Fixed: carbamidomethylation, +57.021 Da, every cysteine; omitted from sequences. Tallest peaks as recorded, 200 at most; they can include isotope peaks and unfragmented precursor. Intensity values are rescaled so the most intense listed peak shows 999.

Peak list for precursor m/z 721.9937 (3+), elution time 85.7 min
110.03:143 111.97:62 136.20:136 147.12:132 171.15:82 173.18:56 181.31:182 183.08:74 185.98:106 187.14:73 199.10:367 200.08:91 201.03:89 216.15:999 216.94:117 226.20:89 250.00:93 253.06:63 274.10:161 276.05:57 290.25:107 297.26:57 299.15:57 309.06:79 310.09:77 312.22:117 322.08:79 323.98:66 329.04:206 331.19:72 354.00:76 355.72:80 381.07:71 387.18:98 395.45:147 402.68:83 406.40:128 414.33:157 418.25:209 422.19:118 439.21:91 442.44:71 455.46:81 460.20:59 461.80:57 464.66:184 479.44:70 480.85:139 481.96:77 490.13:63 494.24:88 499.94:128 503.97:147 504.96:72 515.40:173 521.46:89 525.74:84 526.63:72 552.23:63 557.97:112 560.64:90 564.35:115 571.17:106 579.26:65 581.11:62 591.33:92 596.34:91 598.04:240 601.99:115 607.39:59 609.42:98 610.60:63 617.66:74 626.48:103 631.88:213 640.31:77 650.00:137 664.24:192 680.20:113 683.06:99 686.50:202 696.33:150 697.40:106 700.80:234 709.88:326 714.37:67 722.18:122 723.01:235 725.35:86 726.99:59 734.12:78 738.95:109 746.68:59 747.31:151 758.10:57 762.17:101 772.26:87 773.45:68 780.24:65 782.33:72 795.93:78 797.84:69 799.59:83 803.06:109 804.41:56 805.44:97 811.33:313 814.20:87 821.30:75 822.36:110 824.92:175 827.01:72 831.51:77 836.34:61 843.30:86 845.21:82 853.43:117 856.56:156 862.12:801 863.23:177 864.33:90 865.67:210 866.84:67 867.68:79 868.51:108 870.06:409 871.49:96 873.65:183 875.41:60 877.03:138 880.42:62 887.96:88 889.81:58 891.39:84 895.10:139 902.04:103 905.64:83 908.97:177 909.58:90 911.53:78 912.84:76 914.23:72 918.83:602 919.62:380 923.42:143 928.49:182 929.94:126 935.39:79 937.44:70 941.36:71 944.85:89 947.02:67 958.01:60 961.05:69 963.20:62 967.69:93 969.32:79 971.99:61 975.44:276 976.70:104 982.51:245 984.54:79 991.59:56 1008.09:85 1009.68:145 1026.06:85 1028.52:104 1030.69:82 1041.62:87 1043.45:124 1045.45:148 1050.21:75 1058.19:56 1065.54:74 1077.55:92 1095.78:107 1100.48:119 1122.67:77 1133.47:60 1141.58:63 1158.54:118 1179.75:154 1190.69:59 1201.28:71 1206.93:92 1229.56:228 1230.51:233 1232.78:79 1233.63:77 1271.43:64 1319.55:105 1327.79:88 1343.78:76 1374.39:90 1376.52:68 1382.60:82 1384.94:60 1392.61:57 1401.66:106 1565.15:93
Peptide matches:
1. SQLLCYGLWDHEEDSPSK (0.99)
Chemical formula: C94H138N24O33S
Calculated monoisotopic mass: 2162.9579 Da
Precursor mass error: +0.6 ppm
Matched intensity: 20%
Backbone bonds with an ion: 10 of 17
Neutral mass: 2162.959 Da
What each peak is:
147.12	y1
331.19	y3
418.25	y4
928.49	y8
1043.45	y9
1229.56	y10
862.12	y14++
918.83	y15++
216.15	b2
822.36	b7
1009.68	b17++
199.10	b2-NH3
312.22	b3-NH3
804.41	b7-H2O
805.44	b7-NH3
414.33	a4
110.03	imm H
136.20	imm Y

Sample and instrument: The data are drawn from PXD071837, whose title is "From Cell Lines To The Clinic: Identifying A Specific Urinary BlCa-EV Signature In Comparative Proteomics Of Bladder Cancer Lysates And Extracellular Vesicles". Species: Homo sapiens. Proteins were digested with trypsin. Which instrument and fragmentation? Orbitrap Eclipse and HCD. Fragment masses are of low resolution, good to about 0.5 m/z.